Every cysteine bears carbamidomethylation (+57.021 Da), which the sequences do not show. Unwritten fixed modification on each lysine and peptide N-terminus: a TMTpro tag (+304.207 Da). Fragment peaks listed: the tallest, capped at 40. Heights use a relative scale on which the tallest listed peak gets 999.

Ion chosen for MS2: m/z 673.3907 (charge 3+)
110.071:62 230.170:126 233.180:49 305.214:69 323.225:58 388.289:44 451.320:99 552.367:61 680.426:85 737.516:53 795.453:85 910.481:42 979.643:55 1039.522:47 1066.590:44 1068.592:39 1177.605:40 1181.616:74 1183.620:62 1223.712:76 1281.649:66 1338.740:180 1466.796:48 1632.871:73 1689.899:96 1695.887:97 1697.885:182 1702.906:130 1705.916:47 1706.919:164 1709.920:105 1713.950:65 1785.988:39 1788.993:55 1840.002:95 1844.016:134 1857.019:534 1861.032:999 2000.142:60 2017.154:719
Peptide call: KLEEDDQTK, 99%
Molecular formula: C69[13C]21H151N15[15N]6O29 | Mass error: -0.5 ppm | Share of listed intensity explained: 19% | Backbone bonds with an ion: 7 of 8 | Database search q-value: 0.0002 | From protein: YEATS domain-containing protein 4 (Yeats4, A6IGR9) | Protein positions: 217-225 | Neutral mass: 2017.150 Da | Stretches of unproven order: L2-E3
Peak identities: 305.214: cleaved tag, 451.320: y1, 552.367: y2, 680.426: y3, 737.516: b1, 795.453: y4, 910.481: y5, 979.643: b3, 1039.522: y6, 1223.712: b5, 1281.649: y8, 1338.740: b6, 1466.796: b7

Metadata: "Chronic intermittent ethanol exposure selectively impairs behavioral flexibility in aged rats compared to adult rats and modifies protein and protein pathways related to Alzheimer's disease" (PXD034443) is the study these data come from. Sample: Rattus norvegicus. Sample details: material: hippocampus; time: young adult (8 weeks old at start); tmt mix: ethanol gavage and water gavage rats; fraction: 23. Protein cleavage by trypsin. Mass spectrometer used: Q Exactive HF.